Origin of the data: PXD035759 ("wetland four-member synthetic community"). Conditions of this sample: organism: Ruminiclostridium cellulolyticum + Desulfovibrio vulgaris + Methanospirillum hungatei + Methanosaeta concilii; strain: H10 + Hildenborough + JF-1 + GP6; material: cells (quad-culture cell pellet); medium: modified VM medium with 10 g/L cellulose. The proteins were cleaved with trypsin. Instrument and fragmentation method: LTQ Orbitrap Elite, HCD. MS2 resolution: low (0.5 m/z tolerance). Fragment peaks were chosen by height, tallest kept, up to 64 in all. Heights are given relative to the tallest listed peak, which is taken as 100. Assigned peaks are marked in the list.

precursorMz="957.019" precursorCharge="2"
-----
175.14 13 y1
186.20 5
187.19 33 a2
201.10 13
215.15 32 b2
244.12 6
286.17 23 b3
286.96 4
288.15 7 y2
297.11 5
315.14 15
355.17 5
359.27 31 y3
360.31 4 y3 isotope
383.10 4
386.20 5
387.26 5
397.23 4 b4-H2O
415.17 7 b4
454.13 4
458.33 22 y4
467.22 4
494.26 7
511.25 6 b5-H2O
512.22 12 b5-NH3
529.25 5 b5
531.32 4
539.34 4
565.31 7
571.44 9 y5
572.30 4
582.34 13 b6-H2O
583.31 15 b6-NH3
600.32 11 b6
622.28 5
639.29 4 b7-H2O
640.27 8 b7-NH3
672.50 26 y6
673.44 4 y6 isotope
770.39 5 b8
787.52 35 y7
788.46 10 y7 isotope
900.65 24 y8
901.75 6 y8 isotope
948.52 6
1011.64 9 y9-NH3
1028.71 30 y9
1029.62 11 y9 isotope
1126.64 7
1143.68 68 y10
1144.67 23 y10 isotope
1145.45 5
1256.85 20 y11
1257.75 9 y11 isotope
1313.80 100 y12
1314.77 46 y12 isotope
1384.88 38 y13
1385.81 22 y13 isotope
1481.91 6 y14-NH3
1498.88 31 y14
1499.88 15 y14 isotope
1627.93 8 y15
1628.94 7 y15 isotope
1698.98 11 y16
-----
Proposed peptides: {"TLAENAGLDQIDTLVALR": "99%"}
PTMs: none; Molecular formula: C82H141N23O29; Theoretical neutral mass: 1912.0266 Da; Matched intensity: 87%; Bond coverage: 16 of 17; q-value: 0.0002; From protein: Thermosome subunit alpha (thsA, F4BUI2); Precursor neutral mass: 1912.023 Da